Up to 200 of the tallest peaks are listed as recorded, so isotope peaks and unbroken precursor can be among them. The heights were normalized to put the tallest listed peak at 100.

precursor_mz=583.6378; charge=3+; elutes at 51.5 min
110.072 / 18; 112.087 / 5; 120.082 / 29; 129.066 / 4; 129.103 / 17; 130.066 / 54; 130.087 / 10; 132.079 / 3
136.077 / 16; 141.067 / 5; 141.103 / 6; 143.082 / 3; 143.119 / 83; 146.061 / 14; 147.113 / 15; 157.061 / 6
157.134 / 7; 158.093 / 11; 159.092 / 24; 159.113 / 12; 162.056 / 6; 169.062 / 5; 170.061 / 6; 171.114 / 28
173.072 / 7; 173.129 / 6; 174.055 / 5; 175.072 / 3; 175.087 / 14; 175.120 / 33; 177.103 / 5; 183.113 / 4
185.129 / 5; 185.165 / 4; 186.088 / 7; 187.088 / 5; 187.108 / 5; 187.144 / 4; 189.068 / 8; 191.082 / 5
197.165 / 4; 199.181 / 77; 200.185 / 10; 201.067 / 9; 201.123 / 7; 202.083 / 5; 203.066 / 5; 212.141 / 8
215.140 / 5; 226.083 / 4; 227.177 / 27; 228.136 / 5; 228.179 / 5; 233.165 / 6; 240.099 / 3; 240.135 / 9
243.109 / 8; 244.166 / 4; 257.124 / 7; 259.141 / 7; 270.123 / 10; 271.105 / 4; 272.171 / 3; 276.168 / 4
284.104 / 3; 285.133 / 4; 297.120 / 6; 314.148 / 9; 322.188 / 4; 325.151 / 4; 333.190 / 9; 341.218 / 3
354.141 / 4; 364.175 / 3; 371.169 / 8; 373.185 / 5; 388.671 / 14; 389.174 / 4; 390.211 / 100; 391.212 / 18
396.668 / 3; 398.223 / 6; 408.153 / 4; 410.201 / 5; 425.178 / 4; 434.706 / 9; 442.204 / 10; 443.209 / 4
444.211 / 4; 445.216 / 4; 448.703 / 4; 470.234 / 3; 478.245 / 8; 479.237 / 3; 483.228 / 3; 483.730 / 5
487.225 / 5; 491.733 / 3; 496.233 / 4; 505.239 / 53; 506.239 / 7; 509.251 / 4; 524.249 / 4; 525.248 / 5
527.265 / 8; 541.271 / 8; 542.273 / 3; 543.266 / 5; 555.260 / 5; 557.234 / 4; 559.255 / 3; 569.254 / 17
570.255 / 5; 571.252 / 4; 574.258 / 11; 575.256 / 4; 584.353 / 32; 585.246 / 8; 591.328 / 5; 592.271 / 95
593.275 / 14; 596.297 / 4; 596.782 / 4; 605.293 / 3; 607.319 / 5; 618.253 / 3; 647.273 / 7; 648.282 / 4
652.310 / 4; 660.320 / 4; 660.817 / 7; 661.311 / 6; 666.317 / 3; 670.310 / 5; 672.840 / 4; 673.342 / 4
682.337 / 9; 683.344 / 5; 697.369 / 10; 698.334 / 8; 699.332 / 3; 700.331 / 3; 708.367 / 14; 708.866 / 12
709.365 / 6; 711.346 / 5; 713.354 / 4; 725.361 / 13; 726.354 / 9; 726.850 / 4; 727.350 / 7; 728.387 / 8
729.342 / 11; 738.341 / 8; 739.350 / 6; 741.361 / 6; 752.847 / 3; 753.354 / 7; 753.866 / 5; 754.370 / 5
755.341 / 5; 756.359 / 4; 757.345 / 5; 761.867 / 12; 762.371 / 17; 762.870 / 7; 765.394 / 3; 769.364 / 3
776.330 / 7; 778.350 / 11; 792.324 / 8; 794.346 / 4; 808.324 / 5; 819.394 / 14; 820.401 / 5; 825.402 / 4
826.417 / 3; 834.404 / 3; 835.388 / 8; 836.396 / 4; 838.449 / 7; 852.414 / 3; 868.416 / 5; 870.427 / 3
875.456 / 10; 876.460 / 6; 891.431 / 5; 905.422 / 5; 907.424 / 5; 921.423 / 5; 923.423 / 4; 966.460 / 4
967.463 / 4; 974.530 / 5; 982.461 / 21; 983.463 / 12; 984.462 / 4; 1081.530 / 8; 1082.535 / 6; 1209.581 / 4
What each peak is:
175.120: y(1) +R
322.188: y(2) +F
569.254: y(4) +SC(cam)
285.133: y(4)^2
682.337: y(5) +I
835.388: y(6) +H(ox)
982.461: y(7) +F
491.733: y(7)^2
1081.530: y(8) +V
541.271: y(8)^2
1209.581: y(9) +Q
605.293: y(9)^2
726.354: y(11)^2 +NQ
761.867: y(12)^2 +A
227.177: b(2) +LL
158.093: y(1)-NH3
596.297: y(9)-H2O^2
596.782: y(9)-NH3^2
660.320: y(10)-H2O^2
660.817: y(10)-NH3^2
753.354: y(12)-NH3^2
199.181: a(2)
314.148: int. ANQ
371.169: int. NQQ
442.204: int. ANQQ
470.234: int. NQQV
110.072: imm(H)
112.087: imm(R-NH3)
120.082: imm(F)
200.185: a(2)+i
228.179: b(2)+i
443.209: int. ANQQ+i
570.255: y(4)+i
683.344: y(5)+i
726.850: y(11)^2+i
727.350: y(11)^2+2i
762.371: y(12)^2+i
762.870: y(12)^2+2i
836.396: y(6)+i
983.463: y(7)+i
984.462: y(7)+2i
1082.535: y(8)+i
Match: LLANQQVFH(ox)ISC(cam)FR
How sure: 35%

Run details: Organism(s): Homo sapiens. Digestion protease: trypsin. Run on Q Exactive, fragmented with HCD.